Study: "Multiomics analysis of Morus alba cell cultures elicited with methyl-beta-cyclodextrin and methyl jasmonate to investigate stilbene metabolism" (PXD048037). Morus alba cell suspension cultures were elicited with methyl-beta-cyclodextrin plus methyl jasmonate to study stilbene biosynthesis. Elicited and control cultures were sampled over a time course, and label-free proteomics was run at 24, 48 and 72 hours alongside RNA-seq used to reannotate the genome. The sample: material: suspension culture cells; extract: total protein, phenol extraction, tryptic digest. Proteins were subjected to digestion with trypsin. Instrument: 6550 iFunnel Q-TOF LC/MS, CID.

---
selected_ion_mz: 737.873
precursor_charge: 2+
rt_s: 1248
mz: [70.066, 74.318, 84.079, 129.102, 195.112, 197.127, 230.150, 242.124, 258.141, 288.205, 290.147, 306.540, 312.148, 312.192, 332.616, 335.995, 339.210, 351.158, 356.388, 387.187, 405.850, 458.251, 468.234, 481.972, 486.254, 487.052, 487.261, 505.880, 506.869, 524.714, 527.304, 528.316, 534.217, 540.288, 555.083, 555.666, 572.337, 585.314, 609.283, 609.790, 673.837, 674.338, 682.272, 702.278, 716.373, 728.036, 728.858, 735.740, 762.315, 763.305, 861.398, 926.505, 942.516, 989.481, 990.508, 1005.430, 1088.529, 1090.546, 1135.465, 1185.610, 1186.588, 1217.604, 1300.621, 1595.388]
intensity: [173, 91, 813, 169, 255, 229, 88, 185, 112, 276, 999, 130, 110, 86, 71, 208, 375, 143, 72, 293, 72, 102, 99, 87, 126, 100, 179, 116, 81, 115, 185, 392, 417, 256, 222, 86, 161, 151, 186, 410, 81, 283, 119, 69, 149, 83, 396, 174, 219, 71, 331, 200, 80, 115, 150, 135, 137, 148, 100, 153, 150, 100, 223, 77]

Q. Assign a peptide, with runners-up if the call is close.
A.
1. KEEVKVEVEDDR 99%

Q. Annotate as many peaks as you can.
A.
290.15 → y2
534.22 → y4
728.86 → precursor-H2O++
861.40 → y7
387.19 → b3
1300.62 → b11
762.32 → y6
1185.61 → b10
486.25 → b4
989.48 → y8
258.14 → b2
1217.60 → y10
230.15 → a2
673.84 → y11++

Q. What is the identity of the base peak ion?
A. mz=290.147; ion=y2; description=the last 2 residues (DR), charge 1+

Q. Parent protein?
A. SHSP domain-containing protein (L484_006034, W9QP55, Morus notabilis), residues 78 to 89; number of other genes with the same peptide: 3.